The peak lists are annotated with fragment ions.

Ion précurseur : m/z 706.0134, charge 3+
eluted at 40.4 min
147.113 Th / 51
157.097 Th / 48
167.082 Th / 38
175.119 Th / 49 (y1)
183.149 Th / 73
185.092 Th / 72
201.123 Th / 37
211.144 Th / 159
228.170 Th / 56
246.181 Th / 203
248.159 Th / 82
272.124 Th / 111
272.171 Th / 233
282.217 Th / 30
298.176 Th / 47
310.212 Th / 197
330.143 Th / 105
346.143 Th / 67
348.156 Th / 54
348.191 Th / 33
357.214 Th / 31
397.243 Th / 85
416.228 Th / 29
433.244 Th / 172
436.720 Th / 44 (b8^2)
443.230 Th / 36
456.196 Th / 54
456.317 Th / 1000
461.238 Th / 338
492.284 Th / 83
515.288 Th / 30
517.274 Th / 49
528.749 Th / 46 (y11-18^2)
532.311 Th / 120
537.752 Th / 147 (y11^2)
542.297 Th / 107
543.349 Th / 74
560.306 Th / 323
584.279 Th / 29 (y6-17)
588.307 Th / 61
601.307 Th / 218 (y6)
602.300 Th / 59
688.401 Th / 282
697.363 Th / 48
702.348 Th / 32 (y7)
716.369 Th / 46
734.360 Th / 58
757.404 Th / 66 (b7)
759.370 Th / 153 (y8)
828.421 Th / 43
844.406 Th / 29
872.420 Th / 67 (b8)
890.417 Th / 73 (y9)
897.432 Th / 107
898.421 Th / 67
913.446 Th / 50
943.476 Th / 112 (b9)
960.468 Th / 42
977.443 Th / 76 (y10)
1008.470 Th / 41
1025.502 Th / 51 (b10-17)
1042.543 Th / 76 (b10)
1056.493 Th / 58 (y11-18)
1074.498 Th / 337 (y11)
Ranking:
* ITKEDAVN[Deamidated]AVPSMGTPTGGNR	firm, 98%
PTMs: deamidation on N8
Elemental formula: C87H146N26O33S
Theoretical neutral mass: 2115.0266 Da
Matched intensity: 24%
Bonds covered: 10 of 20
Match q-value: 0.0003
Residues whose order the peaks leave open: I1-V7, P16-N20

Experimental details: The sample derives from Maribacter sp. MAR_2009_72. Sample conditions: strain: MAR_2009_72 (DSM 29384); material: cells; medium: HaHa_100V with 0.3 g/L casamino acids; treatment: galactose; dose: 2 g/L; time: harvest at OD600 0.25. The sample was digested using trypsin. These are HCD spectra acquired on Q Exactive HF.